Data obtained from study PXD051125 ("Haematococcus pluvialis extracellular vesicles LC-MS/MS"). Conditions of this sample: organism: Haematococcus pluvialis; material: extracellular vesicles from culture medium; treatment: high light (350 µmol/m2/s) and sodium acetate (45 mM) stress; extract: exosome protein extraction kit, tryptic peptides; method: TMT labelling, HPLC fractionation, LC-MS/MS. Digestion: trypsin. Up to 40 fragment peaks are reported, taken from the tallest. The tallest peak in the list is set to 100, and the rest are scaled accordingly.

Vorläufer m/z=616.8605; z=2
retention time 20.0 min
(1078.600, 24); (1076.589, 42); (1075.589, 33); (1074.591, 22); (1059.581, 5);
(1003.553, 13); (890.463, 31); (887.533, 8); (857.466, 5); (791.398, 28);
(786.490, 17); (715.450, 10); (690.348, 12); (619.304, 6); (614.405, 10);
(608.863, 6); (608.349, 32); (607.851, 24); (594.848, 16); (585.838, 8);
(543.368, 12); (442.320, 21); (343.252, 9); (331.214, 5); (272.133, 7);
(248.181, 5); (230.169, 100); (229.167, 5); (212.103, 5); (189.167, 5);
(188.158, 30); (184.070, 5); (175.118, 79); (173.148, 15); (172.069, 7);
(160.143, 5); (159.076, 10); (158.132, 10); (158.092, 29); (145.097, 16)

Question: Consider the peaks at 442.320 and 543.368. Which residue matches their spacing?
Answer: The difference is 101.048, which corresponds to threonine (T), residue mass 101.048.

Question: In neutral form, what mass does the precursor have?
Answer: Multiplying (m/z − 1.00728) by 2 gives a neutral mass of 1231.706 Da.

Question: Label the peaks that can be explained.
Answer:
m/z 158.09: y1-NH3
m/z 159.08: TG internal
m/z 172.07: GN internal
m/z 175.12: y1
m/z 230.17: whole tag
m/z 272.13: y2-NH3
m/z 343.25: b1
m/z 442.32: b2
m/z 543.37: b3
m/z 607.85: p-H2O^2
m/z 608.35: p-NH3^2
m/z 614.41: b4
m/z 690.35: y7
m/z 715.45: b5
m/z 786.49: b6
m/z 791.40: y8
m/z 887.53: b7
m/z 890.46: y9

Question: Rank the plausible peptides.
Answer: {"[+229.1629]-LVTATATGNR": "99%"}